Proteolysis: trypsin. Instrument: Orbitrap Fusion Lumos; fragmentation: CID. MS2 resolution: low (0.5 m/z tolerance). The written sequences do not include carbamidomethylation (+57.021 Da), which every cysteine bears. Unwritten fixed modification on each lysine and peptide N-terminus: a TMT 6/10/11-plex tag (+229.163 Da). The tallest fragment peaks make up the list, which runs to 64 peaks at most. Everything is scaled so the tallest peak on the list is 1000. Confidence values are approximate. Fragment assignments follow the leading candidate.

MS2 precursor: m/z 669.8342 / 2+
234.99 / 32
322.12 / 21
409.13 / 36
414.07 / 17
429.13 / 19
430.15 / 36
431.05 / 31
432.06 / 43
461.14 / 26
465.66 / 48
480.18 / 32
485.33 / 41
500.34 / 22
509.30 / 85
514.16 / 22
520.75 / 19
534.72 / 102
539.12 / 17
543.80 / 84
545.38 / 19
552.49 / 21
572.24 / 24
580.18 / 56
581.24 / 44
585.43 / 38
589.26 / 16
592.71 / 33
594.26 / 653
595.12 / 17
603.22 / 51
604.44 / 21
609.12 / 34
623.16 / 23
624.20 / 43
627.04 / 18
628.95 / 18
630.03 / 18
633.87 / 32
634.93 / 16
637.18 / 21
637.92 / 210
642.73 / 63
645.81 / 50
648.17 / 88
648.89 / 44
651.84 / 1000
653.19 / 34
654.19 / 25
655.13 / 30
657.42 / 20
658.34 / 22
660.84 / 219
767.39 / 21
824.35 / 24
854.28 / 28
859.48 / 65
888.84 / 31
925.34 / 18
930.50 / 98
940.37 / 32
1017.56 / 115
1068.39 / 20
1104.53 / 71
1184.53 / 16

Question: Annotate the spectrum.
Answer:
- y2, 234.99
- y3, 322.12
- y4, 409.13
- y5, 480.18
- y8, 767.39
- y9, 854.28
- b3, 485.33
- b4, 572.24
- b7, 859.48
- b8, 930.50
- b9, 1017.56
- b10, 1104.53
- p-H2O 2+, 660.84

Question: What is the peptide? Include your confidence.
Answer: ALASGTEASSTD - confident

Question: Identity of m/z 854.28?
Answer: That's y9 at m/z 854.28, in other words the last 9 residues (SGTEASSTD), charge 1+.

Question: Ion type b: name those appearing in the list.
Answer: b3, b4, b7, b8, b9 and b10.

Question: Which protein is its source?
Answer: Ubiquitin-conjugating enzyme E2 S (UBE2S, Q16763), residues 170 to 181.